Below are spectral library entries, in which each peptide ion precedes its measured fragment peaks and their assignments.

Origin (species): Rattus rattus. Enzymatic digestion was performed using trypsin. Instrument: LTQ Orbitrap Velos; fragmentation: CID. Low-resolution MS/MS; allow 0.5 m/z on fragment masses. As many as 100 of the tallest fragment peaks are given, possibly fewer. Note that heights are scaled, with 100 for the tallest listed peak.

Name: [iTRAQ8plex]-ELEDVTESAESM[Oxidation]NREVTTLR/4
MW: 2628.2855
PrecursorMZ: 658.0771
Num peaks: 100
288.27 12 y2
396.43 5
431.66 5
434.33 10 b1
445.82 13
451.37 6
452.48 5
487.20 20
487.83 6
490.32 18 y4
491.36 5 y4 13C
494.84 7
496.35 38 b6²⁺
541.25 5
542.52 5
546.60 6
547.35 13 b2
551.84 42
560.73 5
568.54 20
570.04 4
574.61 15
580.78 26 y15³⁺
589.30 11 y5
590.38 7
595.18 26
595.92 9
603.42 6
604.61 30
606.09 7
607.60 9
611.88 35 y10²⁺
612.89 7
614.07 10
616.40 6
618.55 8
620.25 4
622.00 11
622.97 8
624.85 8
626.38 10
627.42 6
628.18 4
629.07 10
630.62 24
631.31 11
633.40 6
667.47 7
675.17 8
676.35 84 b3 or y11²⁺
677.31 10
680.44 5
681.10 28
693.85 4
699.23 6
700.99 4
702.94 6
704.23 13 b10²⁺
711.86 56 y12²⁺
712.71 8
714.09 25
718.20 6 y6
746.39 10
747.30 6
747.95 7
755.33 100 y13²⁺
756.17 8
761.74 5
774.90 5
776.26 4
788.93 4
790.14 5
791.19 42 b4
792.16 11 b4 13C
810.54 10
811.25 11
812.40 7
819.80 54 y14²⁺
820.72 7
834.29 6
841.39 4
852.71 5
861.30 29
862.32 7
870.30 94 y15²⁺
871.17 10
876.18 5
877.29 4
890.10 44
891.22 14
920.34 5
968.01 6
973.14 4
977.04 4
977.77 5
991.09 8
1009.06 5
1020.74 14 b15²⁺
1026.07 12
1027.04 9
Match confidence: confident, 99%

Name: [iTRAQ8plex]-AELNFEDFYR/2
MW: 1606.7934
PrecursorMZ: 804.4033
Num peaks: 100
273.21 8
276.27 16
277.20 7
278.22 17
280.23 6
283.27 97
284.24 14
285.26 7
286.17 6
287.19 11
288.42 9
293.23 5
294.34 5
304.22 7
305.35 15
321.27 5 y2-NH3
348.25 4 a1
375.37 8
376.36 34 b1
377.44 7 b1 13C
434.35 8
450.39 9
451.47 15
469.20 5
485.26 100 y3
486.33 45
505.36 56 b2
512.21 5
583.34 5 y4-NH3
584.32 6
590.61 5 a3
591.49 7
600.36 18 y4
601.43 13
602.33 5
618.42 19 b3
619.51 7 b3 13C
626.42 5
650.56 10
659.42 6
665.67 5
676.53 5
705.64 7
727.48 4
730.37 5
731.57 6
732.51 45 b4
733.63 9 b4 13C
739.93 4
740.76 6
741.40 5
750.35 5
852.65 5
856.67 5
876.54 20 y6
879.60 25 b5
881.72 4
887.55 6
973.40 9 y7-NH3
974.27 9
980.54 5
986.62 7
990.53 38 y7
991.56 22
1008.73 19 b6
1009.55 7 b6 13C
1018.16 8
1034.61 5
1089.90 8
1103.63 45 y8
1104.69 15 y8 13C
1105.63 19 b7-H2O
1115.80 6
1123.65 82 b7
1124.83 24 b7 13C
1139.75 4
1198.68 11
1214.63 32
1215.63 7
1232.75 37 y9
1233.76 53
1270.72 14 b8
1286.71 4
1294.65 5
1303.68 62
1304.74 31
1305.64 22
1306.77 5
1323.78 5
1387.70 10
1388.73 13
1389.63 7
1406.00 12
1424.71 5
1441.82 5
1445.88 6
1449.33 5
1462.86 11
1464.69 4
1467.08 8
Match confidence: confident, 99%

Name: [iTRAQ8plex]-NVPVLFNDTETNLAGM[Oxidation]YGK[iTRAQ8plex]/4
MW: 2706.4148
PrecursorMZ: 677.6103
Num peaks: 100
201.28 5
291.20 5
308.29 8
357.86 12
409.74 9
414.30 14
418.55 7
419.36 11 b1
438.33 14 y5²⁺
450.47 5
451.40 59 y1
452.52 9 y1 13C
487.90 9
490.44 12 a2 or y2-H2O
507.37 12
508.36 100 y2
509.34 6 y2 13C
517.24 5
518.36 89 b2
522.28 8
528.50 6
530.57 10 y7²⁺
544.69 6
548.38 9
566.54 7
587.51 9 y8²⁺ or a3
604.46 8
605.89 7
616.46 6
622.02 6
623.28 8
632.34 6
638.01 22 y9²⁺
642.37 5
644.19 9
645.06 8
647.20 6
649.37 9
650.81 5
652.26 9
653.23 10 b9²⁺
686.44 9
702.67 9 y10²⁺
708.57 7
709.55 9
713.57 10
714.57 71 b4
715.68 14 b4 13C
717.70 6
720.16 5
725.08 6
730.87 12
733.54 8
744.71 9
745.60 7
747.39 7
752.87 29 y11²⁺
753.56 13
772.51 5
787.66 6
789.55 5
790.31 5
791.38 6
801.61 11
806.17 6
809.67 6
810.51 12 y12²⁺ or b5-NH3
816.20 10
817.24 6
818.49 8 y4
826.62 6
827.62 61 b5
828.64 13 b5 13C
847.71 5
858.75 9
863.75 9
867.68 42 y13²⁺
872.40 8
873.32 8
874.58 6
875.56 28 y5
881.58 25 b13²⁺
888.68 5
905.09 5
907.94 7
908.76 15
909.54 6
916.85 14
928.19 6
931.84 6
932.61 12
936.80 17
940.90 40 y14²⁺
941.57 22
945.36 6
946.52 16 y6
974.67 15 b6
997.54 12 y15²⁺
1010.67 11
1019.03 15 b16²⁺
Match confidence: confident, 99%

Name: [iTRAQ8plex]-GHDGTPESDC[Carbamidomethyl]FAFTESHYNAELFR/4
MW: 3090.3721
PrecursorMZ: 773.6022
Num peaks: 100
307.72 11 b3²⁺
322.39 8 y2
336.40 17 b4²⁺
362.34 26 b1
363.62 16
372.55 10
377.84 38
387.00 20 b5²⁺
429.25 12
435.31 14 y3 or b6²⁺
471.33 14
490.53 9
499.38 32 b2
541.37 27
564.43 11 y4
568.93 21
591.61 13
592.28 9
600.82 16 b9²⁺
607.48 9
614.36 39 b3
615.42 11 b3 13C
624.45 9
626.47 8
635.47 21 y5
649.55 14
666.76 9
671.60 23
680.77 14
684.03 18
706.61 8
709.43 11
711.46 10
712.61 8
714.81 10
715.51 11
719.56 9
720.48 9
721.85 10
728.42 27
729.55 8
732.45 8 y6-NH3
736.48 23
737.48 11
744.60 9
745.56 16
749.51 34 y6
784.57 8
790.17 12 b12²⁺
793.14 31 y13²⁺
794.29 13
801.62 12
807.47 9
808.41 10
836.88 24
866.71 33 y14²⁺
867.67 8
881.56 9
912.59 58 y7
913.59 25 y7 13C
924.37 10
934.71 15
940.59 11
941.56 9
946.77 37 y15²⁺
947.66 13
967.02 10
998.72 8
1004.23 25 y16²⁺
1005.04 11
1005.67 20
1007.00 22
1007.81 20
1033.63 10
1035.79 10
1036.74 9
1037.80 23
1038.47 11
1039.20 9
1047.80 68 y17²⁺
1048.75 27
1049.72 33 y8
1050.70 12 y8 13C
1069.63 8
1070.64 12
1076.90 8
1085.33 9
1086.45 16
1087.41 12
1088.36 16
1089.33 14
1103.19 15
1112.34 20 y18²⁺
1136.59 22 y9
1137.73 10 y9 13C
1152.68 10
1160.84 100 y19²⁺
1161.62 57
1265.61 11 y10
1366.69 11 y11
Match confidence: confident, 99%